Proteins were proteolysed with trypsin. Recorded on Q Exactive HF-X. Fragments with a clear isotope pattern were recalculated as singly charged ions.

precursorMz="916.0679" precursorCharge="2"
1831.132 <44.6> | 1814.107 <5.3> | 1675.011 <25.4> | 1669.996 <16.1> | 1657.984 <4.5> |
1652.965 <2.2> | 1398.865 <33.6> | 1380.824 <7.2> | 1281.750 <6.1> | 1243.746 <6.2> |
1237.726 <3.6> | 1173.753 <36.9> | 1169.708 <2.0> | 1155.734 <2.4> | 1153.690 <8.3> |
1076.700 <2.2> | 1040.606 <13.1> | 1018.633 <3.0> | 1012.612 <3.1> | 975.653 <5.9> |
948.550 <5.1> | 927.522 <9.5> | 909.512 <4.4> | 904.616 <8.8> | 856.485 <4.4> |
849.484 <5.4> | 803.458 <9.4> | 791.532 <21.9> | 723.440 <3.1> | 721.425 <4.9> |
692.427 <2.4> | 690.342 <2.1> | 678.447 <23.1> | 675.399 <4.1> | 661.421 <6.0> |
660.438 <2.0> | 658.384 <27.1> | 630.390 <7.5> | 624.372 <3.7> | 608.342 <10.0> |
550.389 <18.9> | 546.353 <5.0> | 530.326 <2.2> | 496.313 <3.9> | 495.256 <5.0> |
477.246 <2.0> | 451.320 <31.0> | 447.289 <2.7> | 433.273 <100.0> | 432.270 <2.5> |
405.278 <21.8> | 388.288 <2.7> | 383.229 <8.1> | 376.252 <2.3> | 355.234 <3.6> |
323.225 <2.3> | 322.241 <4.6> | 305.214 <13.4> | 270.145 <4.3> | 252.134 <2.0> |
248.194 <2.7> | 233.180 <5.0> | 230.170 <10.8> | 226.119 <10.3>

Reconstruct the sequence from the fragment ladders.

At charge 2+, a precursor m/z of 916.0679 gives a neutral mass of 1830.121 Da.

We read the y series from the C-terminus, starting from water plus a proton (19.018):
y1 451.320: +432.302 = K(+304.21)
y2 550.389: +99.069 = V
y3 678.447: +128.058 = Q
y4 791.532: +113.085 = L/I
y5 904.616: +113.084 = L/I
y6 975.653: +71.037 = A
y7 1076.700: +101.047 = T
y8 1173.753: +97.053 = P
y10 1398.865: +225.112 = a gap (could be P + Q, in either order)
From: last y ion; to: whole peptide (MH+); difference: 432.26 = Q with the terminal +304.21

In the b series, reading runs from the N-terminus and begins at a proton (1.007):
b1 433.273: +432.266 = Q with the terminal +304.21
b2 530.326: +97.053 = P
b3 658.384: +128.058 = Q
b5 856.485: +198.101 = a gap (could be P + T, in either order)
b6 927.522: +71.037 = A
b7 1040.606: +113.084 = L/I
b8 1153.690: +113.084 = L/I
b9 1281.750: +128.060 = Q
b10 1380.824: +99.074 = V
What remains between the final b ion and the whole peptide (MH+, less water)? 432.29 = K(+304.21)

The peptide matched here is [TMTpro]-QPQPTAIIQVK[TMTpro]; its mass is calculated as 1830.122 Da. These steps cannot tell L from I.

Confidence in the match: 0.99
Assignments: 433.273 -> b1 | 1831.132 -> prec | 1173.753 -> y8 | 1398.865 -> y10 | 451.320 -> y1 | 658.384 -> b3 | 678.447 -> y3 | 791.532 -> y4 | 405.278 -> a1 | 550.389 -> y2 | 305.214 -> tag ion | 1040.606 -> b7 | 226.119 -> PQ internal | 608.342 -> PQPTAI internal | 927.522 -> b6 | 904.616 -> y5 | 1153.690 -> b8 | 383.229 -> PTAI internal | 630.390 -> a3 | 1380.824 -> b10 | 1281.750 -> b9 | 661.421 -> y3-NH3 | 975.653 -> y6 | 495.256 -> PQPTA internal | 856.485 -> b5 | 909.512 -> b6-H2O | 270.145 -> PTA internal | 496.313 -> PTAII internal | 624.372 -> PTAIIQ internal | 355.234 -> IIQ internal | 1012.612 -> a7 | 1155.734 -> y8-H2O | 530.326 -> b2 | 1076.700 -> y7 | 252.134 -> PTA-H2O internal | 660.438 -> y3-H2O